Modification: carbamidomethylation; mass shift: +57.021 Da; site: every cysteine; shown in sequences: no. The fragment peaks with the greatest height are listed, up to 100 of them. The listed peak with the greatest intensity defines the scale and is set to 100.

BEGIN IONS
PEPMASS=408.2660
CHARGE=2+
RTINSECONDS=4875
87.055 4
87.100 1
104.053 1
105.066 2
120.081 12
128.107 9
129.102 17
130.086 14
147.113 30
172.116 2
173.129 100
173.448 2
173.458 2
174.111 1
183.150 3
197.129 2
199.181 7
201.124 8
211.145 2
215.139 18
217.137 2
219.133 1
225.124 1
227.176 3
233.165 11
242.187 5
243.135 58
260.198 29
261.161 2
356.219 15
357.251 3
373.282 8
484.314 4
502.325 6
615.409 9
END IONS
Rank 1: SILELIK - 85%
Modified residues: none; Formula: C38H70N8O11; Calculated monoisotopic mass: 814.5164 Da; Bonds covered: 5 of 6; Order taken from the database: S1-I2
Peak identities:
y1	147.113
y2	260.198
y3	373.282
y4	502.325
y5	615.409
b2	201.124
y1-H2O	129.102
y1-NH3	130.086
y2-H2O	242.187
y4-H2O	484.314
a2	173.129
int. IL-CO	199.181
int. LE-CO	215.139
int. LE-H2O	225.124
int. IL	227.176
int. LE	243.135
int. ILE	356.219

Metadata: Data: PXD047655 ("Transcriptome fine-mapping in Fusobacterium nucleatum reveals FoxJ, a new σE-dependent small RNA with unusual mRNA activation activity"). The sample was sourced from Fusobacterium nucleatum subsp. nucleatum ATCC 23726. Sample conditions: strain: ATCC 23726; material: cells; genome: NZ_CP028109.1. The proteins were cleaved with trypsin. MS2 spectra: HCD, acquired on Orbitrap Fusion.